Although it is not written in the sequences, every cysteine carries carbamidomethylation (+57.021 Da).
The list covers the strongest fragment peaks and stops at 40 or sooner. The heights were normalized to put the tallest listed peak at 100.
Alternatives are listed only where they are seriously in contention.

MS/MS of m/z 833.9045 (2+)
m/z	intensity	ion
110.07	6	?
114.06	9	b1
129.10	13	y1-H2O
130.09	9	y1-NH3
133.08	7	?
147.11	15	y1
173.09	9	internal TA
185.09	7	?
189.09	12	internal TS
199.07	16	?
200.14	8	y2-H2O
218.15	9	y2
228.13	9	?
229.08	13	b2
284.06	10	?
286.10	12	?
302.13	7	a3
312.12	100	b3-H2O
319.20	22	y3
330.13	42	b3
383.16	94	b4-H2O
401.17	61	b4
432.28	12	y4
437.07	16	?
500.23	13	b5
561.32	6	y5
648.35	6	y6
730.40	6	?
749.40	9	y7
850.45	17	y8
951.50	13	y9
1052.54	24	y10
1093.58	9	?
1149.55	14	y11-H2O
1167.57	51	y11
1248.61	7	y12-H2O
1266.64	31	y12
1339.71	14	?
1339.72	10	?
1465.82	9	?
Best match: (ac)-ADTAVDTTTTSEITAK (99%)
Formula: C68H115N17O31
Calculated mass: 1665.7945 Da
Mass error: -0.0 ppm
Explained intensity: 83%
Protein match: Prothymosin alpha (si:ch211-222l21.1, E7F290)
Residues: 2-17
Observed mass: 1665.794 Da

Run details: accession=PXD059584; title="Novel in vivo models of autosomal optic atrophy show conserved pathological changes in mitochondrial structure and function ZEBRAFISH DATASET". organism=Danio rerio. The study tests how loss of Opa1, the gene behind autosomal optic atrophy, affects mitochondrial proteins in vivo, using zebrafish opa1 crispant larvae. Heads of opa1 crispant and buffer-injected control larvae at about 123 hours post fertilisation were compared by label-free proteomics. The sample: material: larval heads. The protease here was trypsin. Instrument: Q Exactive. Processing: isotope clusters collapsed and converted to charge 1; other peaks left as measured.